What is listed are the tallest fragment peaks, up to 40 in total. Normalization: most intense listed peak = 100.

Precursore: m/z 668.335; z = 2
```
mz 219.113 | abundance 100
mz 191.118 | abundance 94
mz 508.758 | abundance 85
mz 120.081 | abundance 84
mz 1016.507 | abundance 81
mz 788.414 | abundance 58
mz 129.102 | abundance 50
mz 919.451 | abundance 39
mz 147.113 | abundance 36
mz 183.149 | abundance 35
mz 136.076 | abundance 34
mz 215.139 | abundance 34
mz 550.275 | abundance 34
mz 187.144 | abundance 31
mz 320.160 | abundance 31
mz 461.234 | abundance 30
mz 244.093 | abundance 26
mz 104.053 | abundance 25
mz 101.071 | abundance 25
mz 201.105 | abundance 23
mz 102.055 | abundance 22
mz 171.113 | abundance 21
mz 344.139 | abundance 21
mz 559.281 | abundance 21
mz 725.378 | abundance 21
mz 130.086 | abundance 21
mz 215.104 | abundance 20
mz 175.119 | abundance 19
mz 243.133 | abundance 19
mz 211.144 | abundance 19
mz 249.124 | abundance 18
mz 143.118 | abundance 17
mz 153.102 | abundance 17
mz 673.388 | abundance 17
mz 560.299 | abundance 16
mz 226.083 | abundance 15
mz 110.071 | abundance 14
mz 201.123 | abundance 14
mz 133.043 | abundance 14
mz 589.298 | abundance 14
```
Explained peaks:
y(1) +K: 147.11
y(4) +NAE: 461.23
y(5) +V: 560.30
y(6) +L: 673.39
y(7) +D: 788.41
y(8) +M: 919.45
y(9) +P: 1016.51
y(9)(2+): 508.76
y(10)(2+) +T: 559.28
b(2) +AF: 219.11
b(3) +T: 320.16
y(1)-H2O: 129.10
y(1)-NH3: 130.09
y(10)-H2O(2+): 550.28
a(2): 191.12
FT internal: 249.12
Imm-E: 102.06
Imm-M: 104.05
Imm-F: 120.08
Candidate sequences: {"AFTPMDLVNAEK": "near certain"}
Formula: C59H94N14O19S | Monoisotopic mass: 1334.6540 Da | Matched intensity: 66% | Cleavages seen: 8 of 11 | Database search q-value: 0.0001 | Protein match: Cytidine deaminase (NEMVEDRAFT_v1g211508, A7SFK0) | Protein's organism: Nematostella vectensis | Neutral mass: 1334.655 Da | Stretches of unproven order: A1-F2, N9-E11

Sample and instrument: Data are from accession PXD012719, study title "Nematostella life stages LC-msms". The biological source of the sample is Nematostella vectensis. Enzymatic digestion was performed using trypsin. The peptide ions were fragmented by HCD; the mass spectrometer was Q Exactive.